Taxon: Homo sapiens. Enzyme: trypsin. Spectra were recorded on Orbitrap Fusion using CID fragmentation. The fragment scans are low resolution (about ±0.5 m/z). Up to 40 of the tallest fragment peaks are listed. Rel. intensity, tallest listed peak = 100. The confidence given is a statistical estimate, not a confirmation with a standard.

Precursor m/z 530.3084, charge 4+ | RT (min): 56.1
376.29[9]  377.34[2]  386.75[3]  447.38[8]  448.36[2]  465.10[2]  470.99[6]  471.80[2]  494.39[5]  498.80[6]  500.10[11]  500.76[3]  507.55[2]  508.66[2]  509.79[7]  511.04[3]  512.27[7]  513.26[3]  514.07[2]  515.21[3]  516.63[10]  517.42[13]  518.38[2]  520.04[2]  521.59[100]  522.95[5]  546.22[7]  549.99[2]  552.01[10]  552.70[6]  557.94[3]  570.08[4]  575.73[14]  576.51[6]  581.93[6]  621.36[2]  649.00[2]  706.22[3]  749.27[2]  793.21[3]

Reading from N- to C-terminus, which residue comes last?
Lysine, written K.

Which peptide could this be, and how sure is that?
(+229.16)-GAGK(+229.16)PATGPTNSSSAK(+229.16) - almost certain, 99%

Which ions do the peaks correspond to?
y1 at 376.29, y1 M+1 at 377.34, y2 at 447.38, y2 M+1 at 448.36, y3-NH3 at 517.42, y3-NH3 M+1 at 518.38, b7(2+) at 521.59, y4 at 621.36

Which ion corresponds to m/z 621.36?
The identity of the m/z 621.36 peak is y4: the last 4 residues (SSAK), charge 1+.

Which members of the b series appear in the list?
b7.

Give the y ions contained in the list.
y1, y2 and y4.

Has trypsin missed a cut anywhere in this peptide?
No.